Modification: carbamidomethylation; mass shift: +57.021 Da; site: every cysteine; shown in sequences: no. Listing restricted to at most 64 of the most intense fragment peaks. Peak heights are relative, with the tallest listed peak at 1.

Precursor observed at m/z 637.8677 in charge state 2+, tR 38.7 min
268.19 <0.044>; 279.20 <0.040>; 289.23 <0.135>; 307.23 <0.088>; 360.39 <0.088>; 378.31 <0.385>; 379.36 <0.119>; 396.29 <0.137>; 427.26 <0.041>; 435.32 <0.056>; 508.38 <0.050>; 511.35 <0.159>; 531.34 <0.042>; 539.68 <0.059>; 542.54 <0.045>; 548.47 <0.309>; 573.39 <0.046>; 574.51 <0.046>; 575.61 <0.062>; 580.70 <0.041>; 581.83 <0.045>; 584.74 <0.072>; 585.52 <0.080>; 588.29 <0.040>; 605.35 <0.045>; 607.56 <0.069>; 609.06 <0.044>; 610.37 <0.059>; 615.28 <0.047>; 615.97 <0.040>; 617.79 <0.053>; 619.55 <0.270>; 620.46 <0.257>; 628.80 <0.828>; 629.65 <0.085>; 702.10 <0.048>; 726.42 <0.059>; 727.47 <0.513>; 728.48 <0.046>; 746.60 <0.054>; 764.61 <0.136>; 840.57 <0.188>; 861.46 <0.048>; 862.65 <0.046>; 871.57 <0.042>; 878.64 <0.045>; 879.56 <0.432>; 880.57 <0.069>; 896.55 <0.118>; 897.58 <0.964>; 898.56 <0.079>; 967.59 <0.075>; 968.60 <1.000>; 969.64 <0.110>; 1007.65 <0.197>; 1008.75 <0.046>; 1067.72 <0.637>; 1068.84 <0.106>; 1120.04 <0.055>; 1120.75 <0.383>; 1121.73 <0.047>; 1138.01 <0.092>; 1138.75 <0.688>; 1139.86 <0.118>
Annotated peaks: y2 +LK(+8) = 268.19 | y3 +Q = 396.29 | y4 +D = 511.35 | y6 +SE = 727.47 | y7 +L = 840.57 | y8 +G = 897.58 | y9 +A = 968.60 | y10 +V = 1067.72 | y11 +A = 1138.75 | b3 +K(+8)AV = 307.23 | b4 +A = 378.31 | b5 +G = 435.32 | b6 +L = 548.47 | b8 +SE = 764.61 | b9 +D = 879.56 | b10 +Q = 1007.65 | b11 +L = 1120.75 | b3-H2O = 289.23 | b4-H2O = 360.39 | b6-NH3 = 531.34 | b8-H2O = 746.60 | b9-H2O = 861.46 | precursor-H2O²⁺ = 628.80 | y6+i = 728.48 | y8+i = 898.56 | y9+i = 969.64 | b10+i = 1008.75 | y10+i = 1068.84 | y11+i = 1139.86
Candidate peptides: {"K(+8)AVAGLSEDQLK(+8)": 0.99}
Modified residues: a heavy SILAC label on K1 and a heavy SILAC label on K12
Chemical formula: C42[13C]12H95N11[15N]4O19
Intensity explained: 77%
Protein match: Triosephosphate isomerase (tpiA, A6QF83)
Protein's organism: Staphylococcus aureus
Observed mass: 1273.721 Da

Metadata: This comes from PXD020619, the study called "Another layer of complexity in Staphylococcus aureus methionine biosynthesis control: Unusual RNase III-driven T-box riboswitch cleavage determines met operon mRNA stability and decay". Source species: Staphylococcus aureus subsp. aureus str. Newman. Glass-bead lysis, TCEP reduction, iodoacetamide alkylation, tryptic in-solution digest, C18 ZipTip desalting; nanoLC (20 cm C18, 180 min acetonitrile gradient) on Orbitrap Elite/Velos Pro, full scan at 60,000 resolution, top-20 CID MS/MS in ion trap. Protein cleavage by trypsin. Dissociation method: CID. Fragments were measured at unit resolution, so match them within 0.5 m/z.